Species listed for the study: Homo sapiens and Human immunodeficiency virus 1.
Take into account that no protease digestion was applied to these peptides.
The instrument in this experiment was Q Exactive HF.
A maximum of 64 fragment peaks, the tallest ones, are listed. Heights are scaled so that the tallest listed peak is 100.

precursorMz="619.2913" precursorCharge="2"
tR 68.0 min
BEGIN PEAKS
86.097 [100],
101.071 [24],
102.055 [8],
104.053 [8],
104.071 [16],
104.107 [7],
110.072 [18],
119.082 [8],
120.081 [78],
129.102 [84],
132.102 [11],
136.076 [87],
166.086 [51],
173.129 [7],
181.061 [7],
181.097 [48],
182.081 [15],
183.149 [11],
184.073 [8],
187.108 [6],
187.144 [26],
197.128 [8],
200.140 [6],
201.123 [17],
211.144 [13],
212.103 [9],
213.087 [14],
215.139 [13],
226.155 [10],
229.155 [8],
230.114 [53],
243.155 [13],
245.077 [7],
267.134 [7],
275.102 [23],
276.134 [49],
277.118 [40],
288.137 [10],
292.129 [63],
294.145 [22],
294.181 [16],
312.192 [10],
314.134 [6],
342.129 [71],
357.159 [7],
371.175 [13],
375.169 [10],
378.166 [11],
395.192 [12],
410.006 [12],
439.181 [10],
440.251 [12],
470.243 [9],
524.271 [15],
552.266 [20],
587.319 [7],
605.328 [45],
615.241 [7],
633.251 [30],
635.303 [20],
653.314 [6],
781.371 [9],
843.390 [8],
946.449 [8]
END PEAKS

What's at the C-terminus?
F, phenylalanine.

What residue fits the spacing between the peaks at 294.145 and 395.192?
gap=101.047; residue=threonine (T); residue mass=101.048

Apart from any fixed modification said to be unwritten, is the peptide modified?
No.

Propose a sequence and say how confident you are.
YQPDEPLTQF
Chance of being right: 99%

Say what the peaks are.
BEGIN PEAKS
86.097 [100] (imm. L/I),
101.071 [24] (imm. Q),
102.055 [8] (imm. E),
104.053 [8] (?),
104.071 [16] (?),
104.107 [7] (?),
110.072 [18] (?),
119.082 [8] (?),
120.081 [78] (imm. F),
129.102 [84] (?),
132.102 [11] (?),
136.076 [87] (imm. Y),
166.086 [51] (y1),
173.129 [7] (?),
181.061 [7] (?),
181.097 [48] (?),
182.081 [15] (?),
183.149 [11] (internal PL-CO),
184.073 [8] (?),
187.108 [6] (?),
187.144 [26] (internal LT-CO),
197.128 [8] (internal LT-H2O),
200.140 [6] (?),
201.123 [17] (?),
211.144 [13] (internal PL),
212.103 [9] (internal TQ-H2O),
213.087 [14] (internal PD),
215.139 [13] (internal LT),
226.155 [10] (?),
229.155 [8] (?),
230.114 [53] (internal TQ),
243.155 [13] (?),
245.077 [7] (internal DE),
267.134 [7] (?),
275.102 [23] (b2-NH3),
276.134 [49] (y2-H2O),
277.118 [40] (y2-NH3),
288.137 [10] (?),
292.129 [63] (b2),
294.145 [22] (y2),
294.181 [16] (internal PLT-H2O),
312.192 [10] (internal PLT),
314.134 [6] (?),
342.129 [71] (internal PDE),
357.159 [7] (?),
371.175 [13] (b3-H2O),
375.169 [10] (?),
378.166 [11] (y3-NH3),
395.192 [12] (y3),
410.006 [12] (?),
439.181 [10] (internal PDEP),
440.251 [12] (internal PLTQ),
470.243 [9] (?),
524.271 [15] (?),
552.266 [20] (internal PDEPL),
587.319 [7] (y5-H2O),
605.328 [45] (y5),
615.241 [7] (b5-H2O),
633.251 [30] (b5),
635.303 [20] (?),
653.314 [6] (internal PDEPLT),
781.371 [9] (?),
843.390 [8] (b7),
946.449 [8] (y8)
END PEAKS

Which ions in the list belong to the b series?
b2, b5 and b7.

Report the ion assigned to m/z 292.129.
Peak at m/z 292.129, assigned b2: the first 2 residues (YQ), charge 1+.